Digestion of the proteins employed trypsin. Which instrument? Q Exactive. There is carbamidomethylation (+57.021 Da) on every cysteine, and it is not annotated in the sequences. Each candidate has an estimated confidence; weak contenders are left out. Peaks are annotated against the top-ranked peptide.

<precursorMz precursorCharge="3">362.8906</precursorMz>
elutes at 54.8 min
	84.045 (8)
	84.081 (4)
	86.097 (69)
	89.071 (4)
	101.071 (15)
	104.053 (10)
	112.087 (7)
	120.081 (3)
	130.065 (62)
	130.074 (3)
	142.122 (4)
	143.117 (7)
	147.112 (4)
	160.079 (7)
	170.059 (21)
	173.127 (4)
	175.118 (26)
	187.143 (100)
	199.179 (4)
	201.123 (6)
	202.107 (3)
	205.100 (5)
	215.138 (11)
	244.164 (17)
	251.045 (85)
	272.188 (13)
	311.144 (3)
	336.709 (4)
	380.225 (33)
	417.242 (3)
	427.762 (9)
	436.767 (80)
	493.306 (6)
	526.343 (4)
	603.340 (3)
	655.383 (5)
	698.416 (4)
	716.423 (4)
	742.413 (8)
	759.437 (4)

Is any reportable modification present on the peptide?
Negative.

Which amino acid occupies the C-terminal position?
Arginine [R].

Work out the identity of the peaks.
84.05 -> Imm-E-H2O; 86.10 -> Imm-L/I; 112.09 -> Imm-R-NH3; 173.13 -> internal-LS-CO; 175.12 -> y1; 187.14 -> a2; 201.12 -> internal-LS; 215.14 -> b2; 272.19 -> y4(2+); 336.71 -> y5(2+); 380.23 -> y6(2+); 427.76 -> y7-H2O(2+); 436.77 -> y7(2+); 493.31 -> y8(2+); 526.34 -> y4-NH3; 655.38 -> y5-NH3; 742.41 -> y6-NH3; 759.44 -> y6

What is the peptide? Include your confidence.
1. TLLSEVLRR (confidence 99%)